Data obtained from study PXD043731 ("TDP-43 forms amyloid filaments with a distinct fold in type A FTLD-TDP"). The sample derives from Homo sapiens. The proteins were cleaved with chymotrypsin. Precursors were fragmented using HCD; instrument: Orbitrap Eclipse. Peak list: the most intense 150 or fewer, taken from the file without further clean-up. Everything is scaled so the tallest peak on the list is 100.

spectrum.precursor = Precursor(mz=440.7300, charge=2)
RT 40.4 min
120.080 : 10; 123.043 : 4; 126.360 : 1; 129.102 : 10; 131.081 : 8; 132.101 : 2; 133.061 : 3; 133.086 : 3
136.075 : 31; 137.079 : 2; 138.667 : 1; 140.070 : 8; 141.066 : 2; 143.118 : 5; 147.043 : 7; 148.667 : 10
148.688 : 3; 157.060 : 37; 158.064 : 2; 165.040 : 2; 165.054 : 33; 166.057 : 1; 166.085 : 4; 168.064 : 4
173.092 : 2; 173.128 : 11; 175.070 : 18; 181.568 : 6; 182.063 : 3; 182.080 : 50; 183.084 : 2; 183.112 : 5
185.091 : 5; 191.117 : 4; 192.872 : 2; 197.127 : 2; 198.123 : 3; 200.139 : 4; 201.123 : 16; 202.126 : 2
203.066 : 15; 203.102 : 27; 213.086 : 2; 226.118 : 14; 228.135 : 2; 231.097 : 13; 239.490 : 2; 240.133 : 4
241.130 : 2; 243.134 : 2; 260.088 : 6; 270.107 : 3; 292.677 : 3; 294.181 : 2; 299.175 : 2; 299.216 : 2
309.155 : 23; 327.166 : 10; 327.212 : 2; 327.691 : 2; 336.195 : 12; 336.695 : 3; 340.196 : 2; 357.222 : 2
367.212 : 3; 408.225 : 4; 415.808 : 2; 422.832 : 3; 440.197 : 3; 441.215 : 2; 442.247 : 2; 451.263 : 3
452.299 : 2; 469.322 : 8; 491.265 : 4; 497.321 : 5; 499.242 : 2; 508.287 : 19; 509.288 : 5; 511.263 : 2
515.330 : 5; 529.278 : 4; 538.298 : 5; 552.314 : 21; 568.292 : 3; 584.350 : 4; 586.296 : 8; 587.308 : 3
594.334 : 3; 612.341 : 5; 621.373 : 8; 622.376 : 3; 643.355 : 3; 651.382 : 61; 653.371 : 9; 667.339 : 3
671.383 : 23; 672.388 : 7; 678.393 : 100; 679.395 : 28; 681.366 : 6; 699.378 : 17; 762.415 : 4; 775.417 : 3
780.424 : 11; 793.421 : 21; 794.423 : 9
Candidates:
1. SDGLRGLY: 0.50
2. SDGIRGLY: 0.50
I/L variants: identical fragment masses.
Neutral mass: 879.445 Da
Peaks accounted for under the best match:
678.393  y(6)
182.080  y(1)
136.075  immonium Y
679.395  y(6) 13C
671.383  a(7)
793.421  y(7)
508.287  y(4)
175.070  a(2)
699.378  b(7)
203.066  b(2)
794.423  y(7) 13C
586.296  b(6)
621.373  y(5)
672.388  a(7) 13C
681.366  b(7)-H2O
260.088  b(3)
509.288  y(4) 13C
529.278  b(5)
491.265  y(4)-NH3
622.376  y(5) 13C
327.212  int(GLR)
511.263  b(5)-H2O
137.079  immonium Y 13C
183.084  y(1) 13C